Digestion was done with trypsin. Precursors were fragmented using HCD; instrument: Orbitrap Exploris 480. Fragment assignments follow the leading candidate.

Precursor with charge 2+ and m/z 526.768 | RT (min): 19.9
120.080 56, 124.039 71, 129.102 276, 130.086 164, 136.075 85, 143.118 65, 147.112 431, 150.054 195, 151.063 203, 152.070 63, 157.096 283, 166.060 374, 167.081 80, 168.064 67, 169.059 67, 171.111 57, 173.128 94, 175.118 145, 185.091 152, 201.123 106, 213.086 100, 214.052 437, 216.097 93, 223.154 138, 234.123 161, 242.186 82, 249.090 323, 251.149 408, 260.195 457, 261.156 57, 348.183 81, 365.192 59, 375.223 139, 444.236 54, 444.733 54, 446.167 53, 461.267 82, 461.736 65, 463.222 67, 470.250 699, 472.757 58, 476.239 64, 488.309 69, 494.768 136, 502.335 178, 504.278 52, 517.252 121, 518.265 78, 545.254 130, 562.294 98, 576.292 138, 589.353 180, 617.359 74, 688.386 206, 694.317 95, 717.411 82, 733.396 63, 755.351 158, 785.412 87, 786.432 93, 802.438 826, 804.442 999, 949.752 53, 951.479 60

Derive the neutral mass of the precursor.
By the relation M = (m/z − 1.00728) × 2, M is 1051.521 Da.

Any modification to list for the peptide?
Yes, list oxidation on M2.

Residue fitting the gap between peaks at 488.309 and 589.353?
The spacing comes out at 101.044. That corresponds to threonine (T), residue mass 101.048.

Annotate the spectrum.
147.112 (y1 +K), 260.195 (y2 +I), 375.223 (y3 +D), 488.309 (y4 +L), 589.353 (y5 +T), 717.411 (y6 +Q), 804.442 (y7 +S), 951.479 (y8 +M[+15.9949]), 476.239 (y8++), 249.090 (b2 +TM[+15.9949]), 129.102 (y1-H2O), 130.086 (y1-NH3), 242.186 (y2-H2O), 786.432 (y7-H2O), 185.091 (b2-CH4SO), 446.167 (b4-H2O), 494.768 (precursor-CH4SO++)

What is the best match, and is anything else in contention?
TM[+15.9949]SQTLDIK (secure, 99%)

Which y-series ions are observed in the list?
y1, y2, y3, y4, y5, y6, y7 and y8.